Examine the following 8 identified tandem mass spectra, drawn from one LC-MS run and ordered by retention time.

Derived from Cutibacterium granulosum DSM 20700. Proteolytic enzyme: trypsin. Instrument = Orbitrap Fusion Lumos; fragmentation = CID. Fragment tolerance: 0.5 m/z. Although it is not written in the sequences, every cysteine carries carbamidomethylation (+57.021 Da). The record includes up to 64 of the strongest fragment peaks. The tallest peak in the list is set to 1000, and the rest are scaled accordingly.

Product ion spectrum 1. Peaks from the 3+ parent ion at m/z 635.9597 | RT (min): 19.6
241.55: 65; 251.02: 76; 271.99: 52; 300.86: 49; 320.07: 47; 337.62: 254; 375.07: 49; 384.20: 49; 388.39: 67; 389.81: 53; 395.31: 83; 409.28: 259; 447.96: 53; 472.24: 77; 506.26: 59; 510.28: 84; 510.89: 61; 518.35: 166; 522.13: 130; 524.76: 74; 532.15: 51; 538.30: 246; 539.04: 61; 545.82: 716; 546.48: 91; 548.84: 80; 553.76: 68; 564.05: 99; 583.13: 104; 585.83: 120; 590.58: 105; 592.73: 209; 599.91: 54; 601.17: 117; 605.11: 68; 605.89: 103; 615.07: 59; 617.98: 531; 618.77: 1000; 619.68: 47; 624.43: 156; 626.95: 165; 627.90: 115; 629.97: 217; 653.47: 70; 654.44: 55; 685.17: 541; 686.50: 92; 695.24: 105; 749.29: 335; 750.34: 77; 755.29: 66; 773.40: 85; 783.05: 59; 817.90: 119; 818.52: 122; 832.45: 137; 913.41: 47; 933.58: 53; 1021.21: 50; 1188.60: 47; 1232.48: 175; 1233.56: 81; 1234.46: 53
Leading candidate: TGIHECGSAGFDASQGRR
Posterior probability: 99%
Mods: only the fixed ones
Share of listed intensity explained: 38%
Cleavages seen: 9 of 17
Precursor neutral mass: 1904.857 Da
Assigned peaks: [(337.62, "y6++"), (388.39, "y3"), (395.31, "y7++"), (409.28, "b4"), (510.28, "a5"), (538.30, "b5"), (545.82, "y15+++"), (605.11, "y12++"), (629.97, "precursor-H2O+++"), (685.17, "y13++"), (749.29, "y14++"), (755.29, "b7"), (817.90, "y15++"), (913.41, "b9"), (1232.48, "b12"), (1233.56, "b12 isotope")]

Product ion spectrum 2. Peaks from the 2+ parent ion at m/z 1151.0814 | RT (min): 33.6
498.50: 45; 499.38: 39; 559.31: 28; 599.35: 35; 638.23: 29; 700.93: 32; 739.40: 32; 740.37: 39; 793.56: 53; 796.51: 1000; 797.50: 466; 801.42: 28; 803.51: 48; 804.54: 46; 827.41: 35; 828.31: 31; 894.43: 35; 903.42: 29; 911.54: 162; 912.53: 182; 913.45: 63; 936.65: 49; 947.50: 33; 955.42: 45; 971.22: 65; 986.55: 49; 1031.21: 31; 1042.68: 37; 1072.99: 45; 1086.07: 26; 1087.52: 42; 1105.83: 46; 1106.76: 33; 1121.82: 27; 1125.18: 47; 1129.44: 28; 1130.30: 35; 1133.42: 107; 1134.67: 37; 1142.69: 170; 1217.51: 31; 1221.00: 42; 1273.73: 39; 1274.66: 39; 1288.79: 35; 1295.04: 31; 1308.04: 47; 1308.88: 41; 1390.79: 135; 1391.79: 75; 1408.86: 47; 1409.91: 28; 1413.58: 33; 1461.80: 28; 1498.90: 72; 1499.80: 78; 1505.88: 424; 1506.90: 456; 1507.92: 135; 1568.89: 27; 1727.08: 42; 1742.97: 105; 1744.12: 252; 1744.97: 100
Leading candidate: TVETKPFPQGAPHNGLEWHR
Posterior probability: 90%
Mods: none
Share of listed intensity explained: 23%
Cleavages seen: 6 of 19
Precursor neutral mass: 2300.148 Da
Assigned peaks: [(559.31, "b5"), (740.37, "y5"), (797.50, "y6"), (803.51, "b7"), (894.43, "y7-NH3"), (911.54, "y7"), (1273.73, "y11"), (1274.66, "y11 isotope"), (1390.79, "b13"), (1391.79, "b13 isotope"), (1498.90, "y13"), (1499.80, "y13 isotope"), (1742.97, "y15")]

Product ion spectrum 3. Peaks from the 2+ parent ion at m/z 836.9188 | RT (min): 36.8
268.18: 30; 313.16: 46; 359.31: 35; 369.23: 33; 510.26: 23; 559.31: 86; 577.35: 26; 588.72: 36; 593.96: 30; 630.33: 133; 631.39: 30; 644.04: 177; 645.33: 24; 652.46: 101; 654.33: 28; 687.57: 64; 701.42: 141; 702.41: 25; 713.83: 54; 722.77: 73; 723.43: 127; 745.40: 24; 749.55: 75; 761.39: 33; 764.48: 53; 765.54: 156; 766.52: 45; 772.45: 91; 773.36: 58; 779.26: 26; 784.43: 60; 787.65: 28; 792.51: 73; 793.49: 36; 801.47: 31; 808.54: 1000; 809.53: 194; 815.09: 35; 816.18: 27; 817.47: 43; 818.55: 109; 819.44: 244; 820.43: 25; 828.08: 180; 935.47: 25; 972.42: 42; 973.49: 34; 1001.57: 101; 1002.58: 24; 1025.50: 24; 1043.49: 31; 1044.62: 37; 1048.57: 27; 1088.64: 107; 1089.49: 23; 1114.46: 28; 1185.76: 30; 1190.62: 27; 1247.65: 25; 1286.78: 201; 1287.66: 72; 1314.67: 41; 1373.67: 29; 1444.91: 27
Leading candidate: TKETQISYSM(+15.99)ELAR
Posterior probability: 90%
Mods: oxidation on M10
Share of listed intensity explained: 8%
Cleavages seen: 1 of 13
Precursor neutral mass: 1671.823 Da
Assigned peaks: [(701.42, "b6"), (702.41, "b6 isotope"), (828.08, "precursor-H2O++"), (972.42, "y8")]

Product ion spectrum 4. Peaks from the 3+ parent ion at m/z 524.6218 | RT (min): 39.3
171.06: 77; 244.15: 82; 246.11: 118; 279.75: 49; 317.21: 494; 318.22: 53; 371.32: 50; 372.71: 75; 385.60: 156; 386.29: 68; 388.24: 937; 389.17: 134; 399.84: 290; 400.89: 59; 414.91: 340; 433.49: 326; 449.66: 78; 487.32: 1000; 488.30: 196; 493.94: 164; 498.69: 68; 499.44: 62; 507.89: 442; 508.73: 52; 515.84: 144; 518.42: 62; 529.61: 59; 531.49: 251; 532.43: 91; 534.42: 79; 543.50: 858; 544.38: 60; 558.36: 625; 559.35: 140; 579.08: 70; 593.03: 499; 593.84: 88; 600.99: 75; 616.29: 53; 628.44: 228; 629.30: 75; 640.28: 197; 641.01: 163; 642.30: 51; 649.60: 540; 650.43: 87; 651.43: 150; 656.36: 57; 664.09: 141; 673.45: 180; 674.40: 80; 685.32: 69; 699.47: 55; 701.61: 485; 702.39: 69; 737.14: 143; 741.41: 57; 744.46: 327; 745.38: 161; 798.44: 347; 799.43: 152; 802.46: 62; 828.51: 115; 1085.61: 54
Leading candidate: VAGRPM(+15.99)LSWAVAAAR
Posterior probability: 99%
Mods: oxidation on M6
Share of listed intensity explained: 63%
Cleavages seen: 10 of 14
Precursor neutral mass: 1570.844 Da
Assigned peaks: [(171.06, "b2"), (244.15, "y5++"), (246.11, "y2"), (279.75, "y6++"), (317.21, "y3"), (372.71, "y7++"), (388.24, "y4"), (389.17, "y4 isotope"), (414.91, "b8++"), (487.32, "y5"), (488.30, "y5 isotope"), (507.89, "b9++"), (534.42, "b10-H2O++"), (543.50, "b10++"), (558.36, "y6"), (559.35, "y6 isotope"), (593.03, "b11++"), (628.44, "b6 or b12++"), (664.09, "b13++ or y12-H2O++"), (699.47, "b14++"), (701.61, "y13++"), (737.14, "y14++"), (741.41, "b7"), (744.46, "y7"), (745.38, "y7 isotope"), (828.51, "b8"), (1085.61, "b10")]

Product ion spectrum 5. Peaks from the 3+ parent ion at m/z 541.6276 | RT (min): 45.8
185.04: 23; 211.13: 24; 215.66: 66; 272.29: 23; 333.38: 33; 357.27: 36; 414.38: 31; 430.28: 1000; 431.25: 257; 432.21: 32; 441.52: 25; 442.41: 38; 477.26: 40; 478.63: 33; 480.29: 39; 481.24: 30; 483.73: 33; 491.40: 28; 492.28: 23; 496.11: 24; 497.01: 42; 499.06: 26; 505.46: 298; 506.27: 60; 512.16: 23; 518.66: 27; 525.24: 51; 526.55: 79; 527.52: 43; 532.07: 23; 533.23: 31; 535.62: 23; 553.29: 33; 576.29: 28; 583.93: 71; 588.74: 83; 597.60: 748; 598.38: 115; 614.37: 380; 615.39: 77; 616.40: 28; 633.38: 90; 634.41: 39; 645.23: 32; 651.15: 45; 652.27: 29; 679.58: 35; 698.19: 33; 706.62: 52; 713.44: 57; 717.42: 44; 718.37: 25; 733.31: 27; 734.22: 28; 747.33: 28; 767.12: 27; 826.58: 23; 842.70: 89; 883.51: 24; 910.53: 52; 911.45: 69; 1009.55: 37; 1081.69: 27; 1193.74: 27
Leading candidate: QVHPGDLYVALPGTR
Posterior probability: 99%
Mods: none
Share of listed intensity explained: 63%
Cleavages seen: 4 of 14
Precursor neutral mass: 1621.861 Da
Assigned peaks: [(211.13, "b2-NH3"), (215.66, "y4++"), (357.27, "y7++"), (430.28, "y4"), (431.25, "y4 isotope"), (505.46, "b9++"), (588.74, "b11-H2O++ or b11-NH3++"), (597.60, "b11++"), (614.37, "y6"), (615.39, "y6 isotope"), (713.44, "y7"), (747.33, "b7"), (910.53, "b8"), (1009.55, "b9"), (1193.74, "b11")]

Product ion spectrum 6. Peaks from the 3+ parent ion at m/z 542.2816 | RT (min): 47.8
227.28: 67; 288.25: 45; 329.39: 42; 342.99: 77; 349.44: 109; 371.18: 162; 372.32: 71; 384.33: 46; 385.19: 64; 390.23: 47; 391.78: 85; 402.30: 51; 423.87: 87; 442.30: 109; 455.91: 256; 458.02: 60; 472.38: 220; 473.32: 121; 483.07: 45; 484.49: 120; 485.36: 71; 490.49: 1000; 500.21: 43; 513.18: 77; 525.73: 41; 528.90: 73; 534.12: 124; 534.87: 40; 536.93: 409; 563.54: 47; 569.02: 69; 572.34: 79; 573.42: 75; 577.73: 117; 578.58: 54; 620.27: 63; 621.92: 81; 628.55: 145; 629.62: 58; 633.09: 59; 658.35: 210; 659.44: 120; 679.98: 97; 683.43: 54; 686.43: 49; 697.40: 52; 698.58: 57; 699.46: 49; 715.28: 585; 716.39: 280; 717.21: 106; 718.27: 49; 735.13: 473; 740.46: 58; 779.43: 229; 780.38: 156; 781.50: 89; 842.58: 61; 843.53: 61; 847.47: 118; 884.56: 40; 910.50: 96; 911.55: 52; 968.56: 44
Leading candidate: VHVTGADVMGWTPVR
Posterior probability: 90%
Mods: none
Share of listed intensity explained: 34%
Cleavages seen: 5 of 14
Precursor neutral mass: 1623.823 Da
Assigned peaks: [(371.18, "y3"), (390.23, "b8++"), (423.87, "y7++"), (455.91, "b9++"), (472.38, "y4"), (484.49, "b10++"), (577.73, "b11++"), (658.35, "y5"), (659.44, "y5 isotope"), (697.40, "y6-H2O"), (715.28, "y6"), (716.39, "y6 isotope"), (779.43, "b8"), (910.50, "b9"), (911.55, "b9 isotope")]

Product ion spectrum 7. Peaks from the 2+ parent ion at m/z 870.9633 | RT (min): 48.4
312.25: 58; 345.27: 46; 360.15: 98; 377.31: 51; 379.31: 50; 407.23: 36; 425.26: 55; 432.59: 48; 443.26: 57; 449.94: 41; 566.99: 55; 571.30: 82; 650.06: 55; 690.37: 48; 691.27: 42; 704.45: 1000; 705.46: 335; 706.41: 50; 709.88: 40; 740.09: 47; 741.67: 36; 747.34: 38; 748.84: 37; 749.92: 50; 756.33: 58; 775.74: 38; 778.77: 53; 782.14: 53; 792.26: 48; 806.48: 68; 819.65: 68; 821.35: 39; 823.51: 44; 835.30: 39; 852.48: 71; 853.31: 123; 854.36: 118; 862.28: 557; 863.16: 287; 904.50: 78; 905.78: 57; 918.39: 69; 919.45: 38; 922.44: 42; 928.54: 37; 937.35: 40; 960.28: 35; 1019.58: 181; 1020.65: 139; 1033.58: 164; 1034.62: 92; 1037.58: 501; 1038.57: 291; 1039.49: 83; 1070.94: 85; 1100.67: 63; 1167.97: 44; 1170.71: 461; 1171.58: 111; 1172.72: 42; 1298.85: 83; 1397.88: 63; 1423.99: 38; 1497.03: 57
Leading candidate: ELSIKHDVDPFDVVK
Posterior probability: 99%
Mods: none
Share of listed intensity explained: 63%
Cleavages seen: 8 of 14
Precursor neutral mass: 1739.912 Da
Assigned peaks: [(312.25, "b3-H2O"), (345.27, "y3"), (425.26, "b4-H2O"), (571.30, "b5"), (650.06, "y11++"), (690.37, "b6-H2O"), (704.45, "y6"), (705.46, "y6 isotope"), (749.92, "y13++"), (819.65, "y7"), (823.51, "b7"), (862.28, "precursor-H2O++"), (904.50, "b8-H2O"), (922.44, "b8"), (1019.58, "b9-H2O"), (1033.58, "y9"), (1034.62, "y9 isotope"), (1037.58, "b9"), (1038.57, "b9 isotope"), (1170.71, "y10"), (1171.58, "y10 isotope"), (1298.85, "y11")]

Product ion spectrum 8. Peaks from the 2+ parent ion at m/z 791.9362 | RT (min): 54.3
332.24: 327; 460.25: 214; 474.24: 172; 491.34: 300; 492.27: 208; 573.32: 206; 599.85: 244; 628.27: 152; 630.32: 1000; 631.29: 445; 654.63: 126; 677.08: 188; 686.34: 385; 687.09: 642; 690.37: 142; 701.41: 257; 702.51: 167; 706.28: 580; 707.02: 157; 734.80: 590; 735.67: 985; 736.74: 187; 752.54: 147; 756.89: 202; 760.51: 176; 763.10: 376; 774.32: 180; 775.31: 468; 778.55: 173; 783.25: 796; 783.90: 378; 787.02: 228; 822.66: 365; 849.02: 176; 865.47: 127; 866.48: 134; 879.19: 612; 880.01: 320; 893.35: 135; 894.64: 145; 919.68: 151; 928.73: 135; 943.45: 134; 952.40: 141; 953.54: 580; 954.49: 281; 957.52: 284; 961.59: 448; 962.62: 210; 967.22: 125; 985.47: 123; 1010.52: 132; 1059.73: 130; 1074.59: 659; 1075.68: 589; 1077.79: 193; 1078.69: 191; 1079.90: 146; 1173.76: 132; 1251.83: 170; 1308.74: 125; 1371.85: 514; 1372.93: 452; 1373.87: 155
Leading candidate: NPPTVIM(+15.99)LAGLQGAGK
Posterior probability: 99%
Mods: oxidation on M7
Share of listed intensity explained: 47%
Cleavages seen: 11 of 15
Precursor neutral mass: 1581.858 Da
Assigned peaks: [(332.24, "y4"), (460.25, "y5"), (491.34, "b5-H2O"), (573.32, "y6"), (630.32, "y7"), (631.29, "y7 isotope"), (686.34, "y14++"), (701.41, "y8"), (734.80, "y15++"), (752.54, "b7-NH3"), (783.25, "precursor-H2O++"), (783.90, "precursor-NH3++"), (865.47, "b8-NH3"), (953.54, "b9"), (954.49, "b9 isotope"), (961.59, "y10"), (962.62, "y10 isotope"), (1010.52, "b10"), (1074.59, "y11"), (1173.76, "y12"), (1251.83, "b12"), (1308.74, "b13"), (1371.85, "y14"), (1372.93, "y14 isotope")]